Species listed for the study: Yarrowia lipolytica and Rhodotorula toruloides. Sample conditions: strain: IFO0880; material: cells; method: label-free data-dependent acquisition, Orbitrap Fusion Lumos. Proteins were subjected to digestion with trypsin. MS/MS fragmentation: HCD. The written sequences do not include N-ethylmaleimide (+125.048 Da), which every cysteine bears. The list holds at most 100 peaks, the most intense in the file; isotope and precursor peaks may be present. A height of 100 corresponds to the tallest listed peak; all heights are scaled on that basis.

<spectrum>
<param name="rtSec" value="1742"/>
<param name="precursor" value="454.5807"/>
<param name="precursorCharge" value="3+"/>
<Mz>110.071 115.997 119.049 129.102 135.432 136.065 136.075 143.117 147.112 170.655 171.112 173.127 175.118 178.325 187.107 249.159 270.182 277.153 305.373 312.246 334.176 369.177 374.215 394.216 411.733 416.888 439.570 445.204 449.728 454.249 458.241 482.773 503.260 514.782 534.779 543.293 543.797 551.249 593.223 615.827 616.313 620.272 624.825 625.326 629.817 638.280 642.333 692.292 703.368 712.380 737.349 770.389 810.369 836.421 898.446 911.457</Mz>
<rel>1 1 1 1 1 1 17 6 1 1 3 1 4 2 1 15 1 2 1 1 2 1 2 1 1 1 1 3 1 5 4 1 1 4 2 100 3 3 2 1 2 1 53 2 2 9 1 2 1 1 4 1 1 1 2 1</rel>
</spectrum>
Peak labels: 543.29 y10++, 624.83 y11++, 136.08 imm. Y, 249.16 a2, 143.12 internal GL-CO, 514.78 y9++, 175.12 y1, 458.24 y8++, 171.11 internal GL, 543.80 y10++ 13C, 277.15 b2, 616.31 y11-NH3++, 374.22 y4, 625.33 y11++ 13C, 334.18 b3, 898.45 y8-NH3, 534.78 y10-NH3++, 770.39 y7-NH3, 642.33 y6-NH3, 416.89 y11+++, 503.26 y5, 449.73 y8-NH3++
Peptide: LYGLQQREAGAR
Estimated probability: 99%
Calculated mass: 1360.7211 Da | Share of listed intensity explained: 81% | Bond coverage: 7 of 11 | Order not fixed by the main ion series: Q5-R7, A9-A11